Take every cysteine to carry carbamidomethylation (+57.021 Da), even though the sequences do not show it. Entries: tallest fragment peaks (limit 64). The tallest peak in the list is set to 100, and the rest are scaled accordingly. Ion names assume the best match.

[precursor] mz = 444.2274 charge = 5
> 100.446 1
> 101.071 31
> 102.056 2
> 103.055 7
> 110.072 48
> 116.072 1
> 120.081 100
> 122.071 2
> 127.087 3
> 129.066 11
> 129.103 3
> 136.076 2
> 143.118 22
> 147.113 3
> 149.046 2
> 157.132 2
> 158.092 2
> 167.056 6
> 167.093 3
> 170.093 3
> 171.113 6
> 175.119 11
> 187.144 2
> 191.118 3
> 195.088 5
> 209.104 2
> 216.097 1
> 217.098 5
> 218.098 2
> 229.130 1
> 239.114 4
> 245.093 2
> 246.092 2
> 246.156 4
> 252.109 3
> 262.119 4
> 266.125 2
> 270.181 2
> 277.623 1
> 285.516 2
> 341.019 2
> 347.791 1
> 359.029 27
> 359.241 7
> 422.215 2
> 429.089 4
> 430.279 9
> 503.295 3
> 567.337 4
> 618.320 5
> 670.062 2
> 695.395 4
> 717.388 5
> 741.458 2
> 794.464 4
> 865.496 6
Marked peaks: Imm-F (120.081), Imm-H (110.072), a2 (101.071), internal LG-CO (143.118), b2 (129.066), y1 (175.119), y4 (430.279), y3 (359.241), internal LG (171.113), y8 (865.496), internal HG (195.088), y6 (695.395), internal TH (239.114), y5 (567.337), internal FN (262.119), y2 (246.156), y7 (794.464), internal GGH (252.109), internal HG-CO (167.093), internal QH (266.125), internal NM-CO (218.098), internal NM (246.092), y1-NH3 (158.092), internal HA (209.104), y2-NH3 (229.130)
Call: GAFNMTHGATLGGHAVQHAIAR
Certainty: highly likely, 90%
Could also be: nothing close
Chemical formula: C95H149N33O27S; Theoretical neutral mass: 2216.1021 Da; Mass error: -0.7 ppm; Intensity explained: 73%; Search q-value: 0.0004; Taxon: Cupriavidus necator; Observed mass: 2216.101 Da; Order taken from the database: G1-A2, F3-H14

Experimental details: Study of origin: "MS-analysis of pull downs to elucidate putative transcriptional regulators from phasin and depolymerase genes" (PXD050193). organism=Cupriavidus necator H16. Conditions of this sample: strain: Re2058/pCB113 (derived from H16); material: promoter pull-down eluate from crude protein extract; medium: mineral salts medium with canola oil and urea; treatment: promoter DNA pull-down. The proteins underwent trypsin digestion. Mass spectrometer: Q Exactive HF. Fragment peaks have been charge-reduced to 1+ wherever their charge could be determined.